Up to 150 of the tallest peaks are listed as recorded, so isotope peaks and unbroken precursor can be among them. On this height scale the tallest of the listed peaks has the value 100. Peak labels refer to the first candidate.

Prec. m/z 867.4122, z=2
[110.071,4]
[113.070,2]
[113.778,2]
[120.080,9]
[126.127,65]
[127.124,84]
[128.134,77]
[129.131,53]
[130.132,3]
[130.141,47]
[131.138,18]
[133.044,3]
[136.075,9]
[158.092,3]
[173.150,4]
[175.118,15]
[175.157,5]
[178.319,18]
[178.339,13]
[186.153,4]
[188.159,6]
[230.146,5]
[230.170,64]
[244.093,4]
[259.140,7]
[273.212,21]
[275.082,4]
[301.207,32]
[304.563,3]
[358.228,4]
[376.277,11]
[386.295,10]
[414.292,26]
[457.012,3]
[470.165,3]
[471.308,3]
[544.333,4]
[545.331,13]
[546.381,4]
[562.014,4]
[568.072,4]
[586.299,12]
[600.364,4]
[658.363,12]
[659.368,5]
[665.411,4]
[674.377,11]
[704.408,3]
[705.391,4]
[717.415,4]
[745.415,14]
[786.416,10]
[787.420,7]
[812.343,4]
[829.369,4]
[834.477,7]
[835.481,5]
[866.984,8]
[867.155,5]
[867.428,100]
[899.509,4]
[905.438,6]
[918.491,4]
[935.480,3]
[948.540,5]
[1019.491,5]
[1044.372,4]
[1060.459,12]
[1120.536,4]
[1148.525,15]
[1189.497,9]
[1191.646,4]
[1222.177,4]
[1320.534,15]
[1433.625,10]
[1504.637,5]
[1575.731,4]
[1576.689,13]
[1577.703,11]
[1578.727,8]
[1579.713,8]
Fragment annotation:
175.118	y1 +R
586.299	y4 +FYT
829.369	y6 +NE
1060.459	y8 +AC[Carbamidomethyl]
1189.497	y9 +E
1320.534	y10 +M
1433.625	y11 +L
301.207	b1 +[TMT6plex]-A
414.292	b2 +L
545.331	b3 +M
674.377	b4 +E
745.415	b5 +A
905.438	b6 +C[Carbamidomethyl]
1019.491	b7 +N
1148.525	b8 +E
158.092	y1-NH3
259.140	y2-NH3
812.343	y6-NH3
273.212	a1
386.295	a2
717.415	a5
1120.536	a8
244.093	NE internal
275.082	C[Carbamidomethyl]N internal
120.080	imm F
133.044	imm C(cam)
136.075	imm Y
230.170	tag ion
126.127	reporter ion
127.124	reporter ion
128.134	reporter ion
129.131	reporter ion
130.132	reporter ion
130.141	reporter ion
131.138	reporter ion
Suggested sequence: [TMT6plex]-ALMEAC[Carbamidomethyl]NEFYTR [secure]
Modified residues: a TMT 6/10/11-plex tag on the N-terminus and carbamidomethylation on C6
Chemical formula: C72[13C]4H117N18[15N]O23S2
Calculated monoisotopic mass: 1732.8116 Da
Error: -1.0 ppm
Intensity explained: 66%
Bonds covered: 9 of 11
Protein match: Poly [ADP-ribose] polymerase 2 (PARP2, Q9UGN5)
Location: 297-308
Species: Homo sapiens
Order not shown by the fragments: F9-T11

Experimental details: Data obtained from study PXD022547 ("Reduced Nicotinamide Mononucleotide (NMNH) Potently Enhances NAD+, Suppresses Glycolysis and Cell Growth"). organism=Homo sapiens. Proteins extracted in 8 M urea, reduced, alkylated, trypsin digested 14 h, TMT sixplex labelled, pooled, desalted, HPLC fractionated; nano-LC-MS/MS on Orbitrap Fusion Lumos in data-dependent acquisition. Conditions of this sample: material: cultured cells. The proteins had been digested by trypsin. Run on Orbitrap Fusion Lumos, fragmented with HCD.